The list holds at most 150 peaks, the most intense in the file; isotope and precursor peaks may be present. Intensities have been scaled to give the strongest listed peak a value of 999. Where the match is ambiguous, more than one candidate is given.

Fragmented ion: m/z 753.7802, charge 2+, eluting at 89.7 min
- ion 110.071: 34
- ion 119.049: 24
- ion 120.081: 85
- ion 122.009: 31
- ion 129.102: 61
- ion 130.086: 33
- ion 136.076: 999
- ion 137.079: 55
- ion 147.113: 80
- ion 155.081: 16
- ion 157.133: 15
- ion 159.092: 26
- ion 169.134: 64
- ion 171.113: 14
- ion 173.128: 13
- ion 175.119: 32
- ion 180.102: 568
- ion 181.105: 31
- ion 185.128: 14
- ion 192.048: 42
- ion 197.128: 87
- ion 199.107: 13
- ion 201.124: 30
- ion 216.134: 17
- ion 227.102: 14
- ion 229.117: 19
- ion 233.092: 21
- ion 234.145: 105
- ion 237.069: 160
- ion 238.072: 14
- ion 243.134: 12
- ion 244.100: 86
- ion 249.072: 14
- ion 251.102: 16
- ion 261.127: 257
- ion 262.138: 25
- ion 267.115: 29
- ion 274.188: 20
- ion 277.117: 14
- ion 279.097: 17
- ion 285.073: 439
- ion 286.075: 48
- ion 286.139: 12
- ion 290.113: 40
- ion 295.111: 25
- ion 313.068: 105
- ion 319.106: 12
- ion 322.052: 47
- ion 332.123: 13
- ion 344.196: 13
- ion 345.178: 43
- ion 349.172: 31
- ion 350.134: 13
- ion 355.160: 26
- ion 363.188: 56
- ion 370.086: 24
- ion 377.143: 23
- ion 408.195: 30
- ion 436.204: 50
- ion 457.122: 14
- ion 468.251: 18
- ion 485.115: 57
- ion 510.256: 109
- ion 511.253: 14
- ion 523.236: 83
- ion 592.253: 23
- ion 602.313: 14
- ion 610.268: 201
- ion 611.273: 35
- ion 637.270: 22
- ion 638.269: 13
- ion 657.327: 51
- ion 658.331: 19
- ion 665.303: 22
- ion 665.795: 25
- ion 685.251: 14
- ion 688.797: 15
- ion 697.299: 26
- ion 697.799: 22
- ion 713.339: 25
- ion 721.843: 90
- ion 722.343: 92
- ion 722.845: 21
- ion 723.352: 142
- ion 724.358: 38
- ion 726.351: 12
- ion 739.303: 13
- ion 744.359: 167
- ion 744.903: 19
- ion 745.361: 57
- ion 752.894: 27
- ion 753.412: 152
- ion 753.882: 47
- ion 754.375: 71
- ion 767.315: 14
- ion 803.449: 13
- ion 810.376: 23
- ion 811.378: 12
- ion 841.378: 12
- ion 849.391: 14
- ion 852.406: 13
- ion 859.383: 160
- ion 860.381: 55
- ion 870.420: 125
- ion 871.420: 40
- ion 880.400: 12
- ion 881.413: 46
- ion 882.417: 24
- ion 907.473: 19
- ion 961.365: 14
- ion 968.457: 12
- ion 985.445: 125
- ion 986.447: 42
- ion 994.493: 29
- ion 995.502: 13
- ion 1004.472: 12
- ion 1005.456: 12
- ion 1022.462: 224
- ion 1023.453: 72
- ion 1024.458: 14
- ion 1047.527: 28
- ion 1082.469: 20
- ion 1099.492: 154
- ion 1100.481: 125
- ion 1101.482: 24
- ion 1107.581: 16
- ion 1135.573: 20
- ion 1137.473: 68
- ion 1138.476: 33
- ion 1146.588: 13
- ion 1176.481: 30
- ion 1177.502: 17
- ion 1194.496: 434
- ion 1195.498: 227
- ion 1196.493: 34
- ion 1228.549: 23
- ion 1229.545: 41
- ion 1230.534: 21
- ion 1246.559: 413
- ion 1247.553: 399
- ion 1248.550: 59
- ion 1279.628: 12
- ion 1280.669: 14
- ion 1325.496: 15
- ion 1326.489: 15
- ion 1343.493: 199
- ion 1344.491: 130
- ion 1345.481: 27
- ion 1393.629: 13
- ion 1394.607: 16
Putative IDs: {"YC[Methylthio]GDYDSFFESK": "very high, 99%"}
Elemental formula: C67H87N13O23S2
Theoretical neutral mass: 1505.5479 Da
Precursor mass error: -1.4 ppm
Cleavages seen: 11 of 11
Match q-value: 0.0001
Organism: Rattus norvegicus
Marked peaks:
* 136.076 = Y immonium
* 285.073 = a2
* 1194.496 = y10
* 1195.498 = y10 isotope
* 1343.493 = y11
* 744.359 = y6
* 859.383 = y7
* 1344.491 = y11 isotope
* 510.256 = y4
* 234.145 = y2
* 313.068 = b2
* 120.081 = F immonium
* 147.113 = y1
* 1137.473 = y9
* 129.102 = y1-H2O
* 485.115 = b4
* 745.361 = y6 isotope
* 363.188 = y3
* 860.381 = y7 isotope
* 137.079 = Y immonium isotope
* 657.327 = y5
* 286.075 = a2 isotope
* 322.052 = int. C[Methylthio]GD
* 345.178 = y3-H2O
* 1196.493 = y10 2nd isotope
* 130.086 = y1-NH3
* 1138.476 = y9 isotope
* 1176.481 = y10-H2O
* 370.086 = b3
* 658.331 = y5 isotope
* 216.134 = y2-H2O
* 279.097 = int. DY
* 251.102 = int. DY-CO
* 457.122 = a4
* 277.117 = int. FE
* 332.123 = int. DSF-H2O
* 350.134 = int. DSF
* 726.351 = y6-H2O
* 841.378 = y7-H2O

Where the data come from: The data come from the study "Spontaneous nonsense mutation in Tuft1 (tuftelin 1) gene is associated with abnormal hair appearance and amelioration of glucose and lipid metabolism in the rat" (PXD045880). In terms of species, the sample is from Rattus norvegicus. Sample conditions: strain: BXH6 recombinant inbred; material: liver; genotype: Tuft1 nonsense mutant. The proteins had been digested by trypsin. Fragment spectra were generated by HCD and measured on Orbitrap Exploris 480.